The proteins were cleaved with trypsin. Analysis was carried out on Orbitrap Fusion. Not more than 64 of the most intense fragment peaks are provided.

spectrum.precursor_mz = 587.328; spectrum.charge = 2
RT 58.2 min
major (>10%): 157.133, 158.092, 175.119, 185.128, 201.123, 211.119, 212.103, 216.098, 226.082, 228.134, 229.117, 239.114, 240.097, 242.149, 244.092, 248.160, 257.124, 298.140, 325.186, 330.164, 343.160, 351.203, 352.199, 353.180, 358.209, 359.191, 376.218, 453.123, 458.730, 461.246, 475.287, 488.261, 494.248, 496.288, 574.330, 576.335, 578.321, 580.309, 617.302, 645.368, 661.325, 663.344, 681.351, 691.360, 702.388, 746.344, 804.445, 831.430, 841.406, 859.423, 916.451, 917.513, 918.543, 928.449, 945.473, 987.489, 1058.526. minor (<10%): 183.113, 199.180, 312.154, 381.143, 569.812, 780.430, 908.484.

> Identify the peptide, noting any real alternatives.
QQILDTVQTK - secure, 99%

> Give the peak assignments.
239.114 is b2-H2O+, 240.097 is b2-NH3+, 248.160 is y2+, 257.124 is b2+, 312.154 is internal-LDT-H2O, 330.164 is internal-LDT, 352.199 is b3-H2O+, 353.180 is b3-NH3+, 358.209 is y3-H2O+, 359.191 is y3-NH3+, 376.218 is y3+, 475.287 is y4+, 576.335 is y5+, 578.321 is prec-H2O++, 580.309 is b5-H2O+, 681.351 is b6-H2O+, 691.360 is y6+, 780.430 is b7-H2O+, 804.445 is y7+, 908.484 is b8-H2O+
Probable co-eluting peptide: DLNEGALSQAR, 2+, precursor 587.29. Ions: 175.119 is y1+, 229.117 is b2+, 343.160 is b3+, 461.246 is y4+, 574.330 is y5+, 645.368 is y6+, 702.388 is y7+, 831.430 is y8+, 945.473 is y9+